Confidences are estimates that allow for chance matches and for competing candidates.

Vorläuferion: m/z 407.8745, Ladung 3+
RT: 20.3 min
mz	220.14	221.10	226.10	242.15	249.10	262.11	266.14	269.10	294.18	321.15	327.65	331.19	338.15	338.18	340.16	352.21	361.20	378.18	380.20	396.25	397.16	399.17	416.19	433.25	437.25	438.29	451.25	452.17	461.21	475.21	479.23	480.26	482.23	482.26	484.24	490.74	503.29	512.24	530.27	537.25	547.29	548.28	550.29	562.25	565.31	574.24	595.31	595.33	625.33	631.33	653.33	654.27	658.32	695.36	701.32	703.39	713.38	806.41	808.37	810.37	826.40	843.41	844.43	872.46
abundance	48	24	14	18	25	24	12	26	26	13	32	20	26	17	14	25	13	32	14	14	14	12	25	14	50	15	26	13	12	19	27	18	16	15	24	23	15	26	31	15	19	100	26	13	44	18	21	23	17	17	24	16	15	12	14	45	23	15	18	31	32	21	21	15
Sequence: LQHMFQVYR (secure, 99%)
Elemental formula: C56H84N16O13S | Monoisotopic mass: 1220.6124 Da | Error: -8.8 ppm | Bond coverage: 5 of 8 | Precursor neutral mass: 1220.602 Da | Order not shown by the fragments: L1-Q2, M4-F5, Y8-R9
Annotation:
- 338.18: y2
- 437.25: y3
- 565.31: y4
- 843.41: y6
- 490.74: y7 2+
- 242.15: b2
- 321.15: y2-NH3
- 548.28: y4-NH3
- 695.36: y5-NH3
- 826.40: y6-NH3
- 482.23: y7-NH3 2+
- 361.20: b3-H2O

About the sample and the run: Organism: Mus musculus. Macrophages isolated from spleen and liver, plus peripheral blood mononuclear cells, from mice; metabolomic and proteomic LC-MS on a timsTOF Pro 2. The sample: material: spleen macrophages; health: beta-thalassemia; genotype: Hbbth3/+ (heterozygous beta1/beta2 globin deletion). Digestion protease: trypsin. The data come from timsTOF Pro 2.